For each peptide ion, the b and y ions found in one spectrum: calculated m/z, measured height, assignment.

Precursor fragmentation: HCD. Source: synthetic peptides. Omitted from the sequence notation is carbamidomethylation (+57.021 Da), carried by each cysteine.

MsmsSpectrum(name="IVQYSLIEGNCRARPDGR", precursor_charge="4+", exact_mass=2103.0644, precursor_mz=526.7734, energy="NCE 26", Mz=[213.160,232.140,341.218,429.871,467.565,505.260,534.271,588.625,631.311,664.334,800.902], h=[13.3,5.6,5.6,2.2,4.4,5.6,13.3,38.9,100.0,26.7,1.1], ann=["b(2)","y(2)","b(3)","y(11)^3","y(12)^3","y(13)^3","y(14)^3","y(15)^3","y(16)^3","y(17)^3","y(14)^2"])

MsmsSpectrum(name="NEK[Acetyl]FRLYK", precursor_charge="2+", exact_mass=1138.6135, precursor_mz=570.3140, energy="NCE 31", Mz=[147.113,244.093,310.176,359.188,414.198,415.730,423.260,448.771,497.261,513.293,561.267,579.361,717.368,726.430,830.452,896.535,993.515,1025.578], h=[54.0,23.0,29.0,9.0,29.0,6.0,10.0,29.0,5.0,38.0,48.0,21.0,25.0,81.0,32.0,100.0,47.0,13.0], ann=["y(1)","b(2)","y(2)","b(5)^2","b(3)","b(6)^2","y(3)","y(6)^2","b(7)^2","y(7)^2","b(4)","y(4)","b(5)","y(5)","b(6)","y(6)","b(7)","y(7)"])

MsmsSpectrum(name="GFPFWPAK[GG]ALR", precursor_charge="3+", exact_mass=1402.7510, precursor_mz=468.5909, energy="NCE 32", Mz=[175.119,205.097,288.203,301.193,302.150,359.240,385.238,478.277,600.338,601.378,672.415,769.468,955.547,1102.616], h=[7.0,9.0,6.0,3.0,2.0,23.0,24.0,12.0,6.0,10.0,10.0,100.0,32.0,9.0], ann=["y(1)","b(2)","y(2)","y(4)^2","b(3)","y(3)","y(6)^2","y(7)^2","y(9)^2","y(4)","y(5)","y(6)","y(7)","y(8)"])

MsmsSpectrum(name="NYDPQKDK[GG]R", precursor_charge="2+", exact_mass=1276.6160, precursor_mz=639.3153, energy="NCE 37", Mz=[175.119,278.114,393.140,394.722,417.257,443.249,500.762,532.284,582.294,660.379,788.437,861.374,885.490,1000.517,1163.580], h=[7.0,20.0,10.0,2.0,59.0,57.0,8.0,17.0,3.0,22.0,14.0,3.0,100.0,17.0,1.0], ann=["y(1)","b(2)","b(3)","y(5)^2","y(2)","y(6)^2","y(7)^2","y(3)","y(8)^2","y(4)","y(5)","b(7)","y(6)","y(7)","y(8)"])

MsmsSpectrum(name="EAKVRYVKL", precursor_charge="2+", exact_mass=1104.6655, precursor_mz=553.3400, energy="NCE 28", Mz=[132.102,260.197,453.300,487.793,488.819,678.430,747.415,777.498,846.483,905.593,974.578], h=[7.0,43.0,23.0,100.0,36.0,13.0,10.0,26.0,48.0,13.0,12.0], ann=["y(1)","y(2)","y(7)^2","b(8)^2","y(8)^2","y(5)","b(6)","y(6)","b(7)","y(7)","b(8)"])

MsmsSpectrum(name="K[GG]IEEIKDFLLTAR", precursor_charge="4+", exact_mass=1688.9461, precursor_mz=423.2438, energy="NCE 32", Mz=[174.106,175.119,230.648,246.156,347.204,356.229,460.288,482.285,485.272,485.764,559.298,573.372,614.314,615.840,667.869,720.440,727.398,835.467,855.493,963.562,970.520,1117.589], h=[3.0,22.0,3.0,19.0,100.0,11.0,53.0,3.0,7.0,10.0,11.0,2.0,5.0,3.0,2.0,3.0,14.0,6.0,3.0,3.0,7.0,4.0], ann=["y(3)^2","y(1)","y(4)^2","y(2)","y(3)","b(2)","y(4)","y(8)^2","b(3)","b(7)^2","b(8)^2","y(5)","b(4)","b(9)^2","y(11)^2","y(6)","b(5)","y(7)","b(6)","y(8)","b(7)","b(8)"])

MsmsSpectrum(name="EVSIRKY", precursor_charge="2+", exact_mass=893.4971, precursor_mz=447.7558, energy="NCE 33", Mz=[182.081,229.118,290.184,310.176,333.700,357.219,383.235,466.277,579.361,585.336,666.393,713.430,765.462], h=[11.0,4.0,2.0,4.0,16.0,16.0,7.0,14.0,12.0,3.0,100.0,8.0,5.0], ann=["y(1)","b(2)","y(4)^2","y(2)","y(5)^2","b(6)^2","y(6)^2","y(3)","y(4)","b(5)","y(5)","b(6)","y(6)"])

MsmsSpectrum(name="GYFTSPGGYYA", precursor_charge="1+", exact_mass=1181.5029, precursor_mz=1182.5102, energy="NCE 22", Mz=[627.277,710.314,714.309,767.336,815.357,930.399,962.425,1093.463], h=[100.0,4.0,21.0,6.0,8.0,28.0,7.0,19.0], ann=["y(6)","b(7)","y(7)","b(8)","y(8)","b(9)","y(9)","b(10)"])

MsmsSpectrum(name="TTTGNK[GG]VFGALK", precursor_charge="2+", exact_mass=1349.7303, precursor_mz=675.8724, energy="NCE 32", Mz=[147.113,203.103,260.197,331.234,361.172,388.255,438.769,475.215,495.790,524.301,535.324,574.825,625.349,634.392,717.353,816.421,876.530,963.489,990.573,1020.511,1047.595,1091.548,1148.642,1204.632,1249.690], h=[46.0,44.0,39.0,13.0,1.0,61.0,7.0,3.0,16.0,20.0,100.0,77.0,15.0,77.0,10.0,5.0,32.0,3.0,28.0,3.0,88.0,9.0,79.0,3.0,3.0], ann=["y(1)","b(2)","y(2)","y(3)","b(4)","y(4)","y(7)^2","b(5)","y(8)^2","y(9)^2","y(5)","y(10)^2","y(11)^2","y(6)","b(6)","b(7)","y(7)","b(8)","y(8)","b(9)","y(9)","b(10)","y(10)","b(11)","y(11)"])

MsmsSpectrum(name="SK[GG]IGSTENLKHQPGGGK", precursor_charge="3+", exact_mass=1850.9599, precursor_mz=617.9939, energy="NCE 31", Mz=[147.113,261.156,330.177,415.230,443.261,518.288,543.289,633.333,676.849,680.347,705.360,719.376,761.902,808.442,1035.569], h=[3.0,2.0,17.0,17.0,13.0,6.0,4.0,5.0,7.0,12.0,76.0,2.0,100.0,6.0,2.0], ann=["y(1)","y(3)","b(2)","y(5)","b(3)","y(10)^2","y(6)","y(12)^2","y(13)^2","y(7)","y(14)^2","b(12)^2","y(15)^2","y(8)","y(10)"])

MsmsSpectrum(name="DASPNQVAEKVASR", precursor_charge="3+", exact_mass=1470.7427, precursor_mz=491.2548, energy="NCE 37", Mz=[175.119,187.071,216.632,262.151,274.103,280.679,333.188,345.201,380.719,430.253,432.257,494.283,551.304,560.352,599.831,643.347,689.394,760.431,859.500,987.558,1101.601], h=[16.0,68.0,2.0,10.0,10.0,6.0,44.0,1.0,10.0,9.0,47.0,10.0,35.0,33.0,35.0,14.0,33.0,100.0,54.0,31.0,18.0], ann=["y(1)","b(2)","y(4)^2","y(2)","b(3)","y(5)^2","y(3)","y(6)^2","y(7)^2","y(8)^2","y(4)","y(9)^2","y(10)^2","y(5)","y(11)^2","y(12)^2","y(6)","y(7)","y(8)","y(9)","y(10)"])